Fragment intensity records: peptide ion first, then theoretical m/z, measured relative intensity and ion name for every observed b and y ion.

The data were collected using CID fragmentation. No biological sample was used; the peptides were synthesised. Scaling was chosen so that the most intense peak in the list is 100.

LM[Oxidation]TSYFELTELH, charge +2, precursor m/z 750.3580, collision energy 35
261.127 26 b2
269.161 9 y2
362.174 12 b3
398.203 18 y3
449.206 7 b4
499.251 41 y4
612.335 46 y5
620.298 3 y10 2+
693.816 16 y11 2+
741.378 96 y6
759.338 2 b6
888.446 83 y7
1001.465 11 b8
1051.510 42 y8
1102.513 7 b9
1138.542 33 y9
1231.555 3 b10
1239.589 100 y10
1344.639 4 b11

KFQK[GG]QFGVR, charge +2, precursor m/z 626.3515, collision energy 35
175.119 2 y1
239.642 1 y4 2+
274.187 4 y2
276.171 14 b2
303.672 3 y5 2+
323.687 2 b4 2+
331.209 18 y3
387.716 8 b5 2+
404.229 5 b3
424.741 2 y6 2+
461.251 7 b6 2+
478.277 38 y4
488.770 6 y7 2+
489.761 5 b7 2+
539.296 7 b8 2+
562.304 100 y8 2+
606.336 48 y5
646.367 12 b4
774.426 12 b5
848.474 62 y6
921.494 11 b6
976.532 72 y7
978.516 2 b7
1077.584 22 b8
1123.601 59 y8

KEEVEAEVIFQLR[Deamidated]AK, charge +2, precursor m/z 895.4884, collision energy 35
258.145 5 b2
375.235 10 y3
387.187 7 b3
408.193 3 b7 2+
438.769 7 y7 2+
457.727 8 b8 2+
486.256 10 b4
488.319 11 y4
514.269 14 b9 2+
552.824 5 y9 2+
587.803 24 b10 2+
588.343 15 y10 2+
615.298 32 b5
616.378 31 y5
651.832 15 b11 2+
652.864 9 y11 2+
686.336 26 b6
702.398 18 y12 2+
708.374 13 b12 2+
763.446 60 y6
766.920 33 y13 2+
815.378 49 b7
822.436 73 b14 2+
831.441 99 y14 2+
876.530 100 y7
914.447 47 b8
975.599 30 y8
1027.531 68 b9
1104.641 32 y9
1174.599 41 b10
1175.678 49 y10
1302.658 25 b11
1304.721 35 y11
1403.789 15 y12
1415.742 36 b12
1532.832 14 y13
1572.827 12 b13
1643.864 7 b14
1661.875 7 y14

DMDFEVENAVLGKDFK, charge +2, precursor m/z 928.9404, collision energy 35
294.181 24 y2
362.102 14 b3
409.208 15 y3
496.282 2 y9 2+
509.170 5 b4
537.303 7 y4
560.803 6 y10 2+
594.325 60 y5
610.338 8 y11 2+
638.213 21 b5
674.859 8 y12 2+
707.409 60 y6
724.840 2 b13 2+
737.281 19 b6
748.393 83 y13 2+
782.353 5 b14 2+
805.907 34 y14 2+
806.477 51 y7
855.888 10 b15 2+
866.324 17 b7
871.427 100 y15 2+
877.514 32 y8
980.367 5 b8
991.557 59 y9
1051.404 34 b9
1120.600 91 y10
1150.472 26 b10
1219.668 68 y11
1263.556 10 b11
1320.578 3 b12
1348.711 29 y12
1448.673 8 b13
1495.779 7 y13
1563.700 75 b14
1610.806 4 y14
1710.768 12 b15

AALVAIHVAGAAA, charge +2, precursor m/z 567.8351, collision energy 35
161.092 2 y2
232.129 2 y3
256.166 3 b3
289.151 7 y4
355.234 6 b4
360.188 2 y5
423.763 2 b9 2+
426.271 6 b5
440.256 2 y10 2+
452.274 9 b10 2+
459.256 4 y6
487.793 62 b11 2+
496.798 12 y11 2+
523.311 100 b12 2+
532.317 9 y12 2+
539.355 20 b6
596.315 6 y7
676.414 5 b7
709.399 10 y8
775.482 7 b8
780.436 11 y9
846.520 22 b9
879.505 3 y10
903.541 10 b10
974.578 62 b11

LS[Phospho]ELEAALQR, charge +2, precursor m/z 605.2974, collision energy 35
175.119 6 y1
281.090 6 b2
303.178 29 y2
410.132 6 b3
416.262 71 y3
465.256 3 y8 2+
487.299 61 y4
523.216 19 b4
548.755 17 y9 2+
558.336 100 y5
652.259 23 b5
687.378 68 y6
723.296 4 b6
794.333 8 b7
800.462 19 y7
907.417 5 b8
929.505 9 y8
1035.476 8 b9
1096.503 2 y9

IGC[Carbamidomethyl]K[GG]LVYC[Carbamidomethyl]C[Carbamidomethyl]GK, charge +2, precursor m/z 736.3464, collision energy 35
331.143 4 b3
364.165 10 y3
393.667 1 y6 2+
524.196 32 y4
571.278 6 y8 2+
573.281 19 b4
634.783 7 b9 2+
651.294 43 y9 2+
663.294 5 b10 2+
679.804 41 y10 2+
686.365 28 b5
687.259 100 y5
785.434 52 b6
786.327 57 y6
899.411 37 y7
948.497 27 b7
1108.528 8 b8
1141.549 9 y8
1268.558 5 b9
1325.580 4 b10

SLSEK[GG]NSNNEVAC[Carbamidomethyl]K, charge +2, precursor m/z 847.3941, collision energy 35
307.143 19 y2
378.181 51 y3
417.198 2 b4
477.249 27 y4
606.292 12 y5
639.299 28 y10 2+
658.807 1 b11 2+
659.336 20 b5
703.820 15 y11 2+
720.334 21 y6
747.336 100 y12 2+
773.379 16 b6
774.341 4 b13 2+
803.878 3 y13 2+
834.377 14 y7
860.411 3 b7
921.409 47 y8
974.454 6 b8
1035.452 66 y9
1088.497 4 b9
1217.539 11 b10
1277.590 15 y10
1316.608 31 b11
1387.645 15 b12
1406.633 3 y11
1493.665 4 y12
1547.675 7 b13

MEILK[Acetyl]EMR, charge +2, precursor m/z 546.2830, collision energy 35
175.119 4 y1
261.090 58 b2
306.159 18 y2
359.699 2 y5 2+
374.174 36 b3
416.241 22 y6 2+
435.202 31 y3
459.227 7 b7 2+
480.763 4 y7 2+
487.258 14 b4
605.308 56 y4
657.364 16 b5
718.392 66 y5
786.407 13 b6
831.476 100 y6
917.447 10 b7
960.518 11 y7

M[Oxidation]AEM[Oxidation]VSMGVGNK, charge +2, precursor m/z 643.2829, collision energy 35
219.080 13 b2
261.156 7 y2
303.157 2 y6 2+
318.177 55 y3
348.122 18 b3
396.208 3 y8 2+
417.246 13 y4
469.725 7 y9 2+
474.267 43 y5
495.158 19 b4
534.247 10 y10 2+
569.765 8 y11 2+
594.226 52 b5
605.308 40 y6
681.258 11 b6
692.340 100 y7
791.408 39 y8
812.299 13 b7
869.320 7 b8
938.443 48 y9
968.389 45 b9
1025.410 5 b10
1067.486 32 y10
1138.523 14 y11
1139.453 14 b11